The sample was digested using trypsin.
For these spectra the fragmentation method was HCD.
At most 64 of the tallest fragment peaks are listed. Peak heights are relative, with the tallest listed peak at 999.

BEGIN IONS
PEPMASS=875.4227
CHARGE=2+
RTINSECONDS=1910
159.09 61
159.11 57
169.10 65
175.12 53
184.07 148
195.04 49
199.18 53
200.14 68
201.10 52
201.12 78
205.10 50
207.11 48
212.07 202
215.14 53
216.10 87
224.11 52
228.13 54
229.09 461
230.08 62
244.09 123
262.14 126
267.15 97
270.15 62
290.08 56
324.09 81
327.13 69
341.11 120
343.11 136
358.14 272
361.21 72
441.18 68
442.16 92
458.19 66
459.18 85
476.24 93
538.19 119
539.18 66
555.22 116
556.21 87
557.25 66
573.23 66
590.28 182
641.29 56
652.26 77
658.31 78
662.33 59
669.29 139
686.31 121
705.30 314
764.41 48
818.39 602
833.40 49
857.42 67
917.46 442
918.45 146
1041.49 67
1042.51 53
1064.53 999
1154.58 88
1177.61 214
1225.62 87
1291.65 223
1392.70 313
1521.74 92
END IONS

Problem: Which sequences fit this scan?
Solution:
1) NNETNIFVLDNDVDK: near certain, 99%

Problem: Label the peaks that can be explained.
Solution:
262.14	y2
361.21	y3
590.28	y5
705.30	y6
818.39	y7
917.46	y8
1064.53	y9
1177.61	y10
1291.65	y11
1392.70	y12
1521.74	y13
229.09	b2
358.14	b3
459.18	b4
573.23	b5
686.31	b6
212.07	b2-NH3
341.11	b3-NH3
441.18	b4-H2O
442.16	b4-NH3
555.22	b5-H2O
556.21	b5-NH3
669.29	b6-NH3
201.10	a2
200.14	int(NI-CO)
216.10	int(TN)
228.13	int(NI)
230.08	int(DN)
244.09	int(NE)
458.19	int(LDND)